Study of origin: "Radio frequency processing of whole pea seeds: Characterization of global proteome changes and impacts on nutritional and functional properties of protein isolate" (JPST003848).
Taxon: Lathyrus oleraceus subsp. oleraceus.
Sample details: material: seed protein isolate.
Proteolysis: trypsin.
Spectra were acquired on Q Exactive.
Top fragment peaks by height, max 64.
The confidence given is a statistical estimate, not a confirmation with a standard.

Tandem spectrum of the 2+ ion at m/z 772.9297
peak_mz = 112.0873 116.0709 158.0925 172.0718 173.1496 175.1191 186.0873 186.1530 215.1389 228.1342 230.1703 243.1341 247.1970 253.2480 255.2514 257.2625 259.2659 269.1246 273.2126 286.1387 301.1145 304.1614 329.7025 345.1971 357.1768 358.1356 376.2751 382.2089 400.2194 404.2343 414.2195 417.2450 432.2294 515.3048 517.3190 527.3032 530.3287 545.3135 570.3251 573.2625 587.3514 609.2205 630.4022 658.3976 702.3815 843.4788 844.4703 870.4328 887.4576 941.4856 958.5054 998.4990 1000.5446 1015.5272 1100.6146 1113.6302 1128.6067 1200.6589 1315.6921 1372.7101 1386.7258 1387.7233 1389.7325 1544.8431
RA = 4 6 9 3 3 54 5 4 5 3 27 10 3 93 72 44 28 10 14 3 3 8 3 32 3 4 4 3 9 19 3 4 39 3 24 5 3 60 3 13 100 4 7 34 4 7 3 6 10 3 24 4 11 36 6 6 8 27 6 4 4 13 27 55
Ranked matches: {"[TMT6plex]-DSLINAN[Deamidated]GLIER": "tentative", "[TMT6plex]-DSLINAN[Deamidated]GIIER": "tentative"}
Mass alone cannot separate the I and L versions.
Ion assignments (top candidate): {"112.0873": "imm(R-NH3)", "158.0925": "y1-NH3", "175.1191": "y1", "186.0873": "internal NA", "215.1389": "internal IE-CO", "228.1342": "internal IN", "230.1703": "tag ion", "243.1341": "internal IE", "286.1387": "internal N[Deamidated]GL", "301.1145": "internal NAN[Deamidated]", "304.1614": "y2", "345.1971": "b1", "357.1768": "internal AN[Deamidated]GL", "358.1356": "internal NAN[Deamidated]G", "400.2194": "y3-NH3", "404.2343": "a2", "414.2195": "b2-H2O", "417.2450": "y3", "432.2294": "b2", "517.3190": "a3", "527.3032": "b3-H2O", "530.3287": "y4", "545.3135": "b3", "570.3251": "y5-NH3", "587.3514": "y5", "630.4022": "a4", "658.3976": "b4", "702.3815": "y6", "843.4788": "b6", "870.4328": "y8-NH3", "887.4576": "y8", "941.4856": "b7-NH3", "958.5054": "b7", "998.4990": "b8-NH3", "1000.5446": "y9", "1015.5272": "b8", "1100.6146": "a9", "1113.6302": "y10", "1128.6067": "b9", "1200.6589": "y11", "1544.8431": "precursor"}